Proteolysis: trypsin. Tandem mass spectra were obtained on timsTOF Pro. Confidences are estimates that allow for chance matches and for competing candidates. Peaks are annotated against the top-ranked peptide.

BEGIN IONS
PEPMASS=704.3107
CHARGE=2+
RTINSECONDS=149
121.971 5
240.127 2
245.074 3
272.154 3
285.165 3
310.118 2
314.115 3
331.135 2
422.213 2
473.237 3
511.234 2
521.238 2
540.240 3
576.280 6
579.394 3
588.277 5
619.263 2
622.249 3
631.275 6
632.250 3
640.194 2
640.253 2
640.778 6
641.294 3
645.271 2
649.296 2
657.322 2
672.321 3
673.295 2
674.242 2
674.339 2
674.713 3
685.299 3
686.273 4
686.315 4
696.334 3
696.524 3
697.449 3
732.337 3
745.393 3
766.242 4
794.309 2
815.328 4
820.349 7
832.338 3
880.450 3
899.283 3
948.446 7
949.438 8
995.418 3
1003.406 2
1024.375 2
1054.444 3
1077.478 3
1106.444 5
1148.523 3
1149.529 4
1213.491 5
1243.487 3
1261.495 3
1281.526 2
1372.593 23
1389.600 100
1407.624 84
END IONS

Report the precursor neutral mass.
Using (m/z − 1.00728) × 2, the mass is 1406.607 Da.

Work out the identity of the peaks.
576.280,y4
820.349,y6
948.446,y7
1077.478,y8
1148.523,y9
588.277,b5
832.338,b7
995.418,b8
1261.495,b10
631.275,y10-H2O(2+)
314.115,b3-NH3
685.299,b6-H2O
686.273,b6-NH3
815.328,b7-NH3
1106.444,b9-H2O
1243.487,b10-H2O
622.249,b10-H2O(2+)
1407.624,precursor

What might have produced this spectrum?
QMAEKDEYEHK
Certainty: firm

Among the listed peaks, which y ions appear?
y4, y6, y7, y8 and y9.

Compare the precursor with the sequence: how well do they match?
Calculation gives m/z 704.3141, hence an error of -4.8 ppm.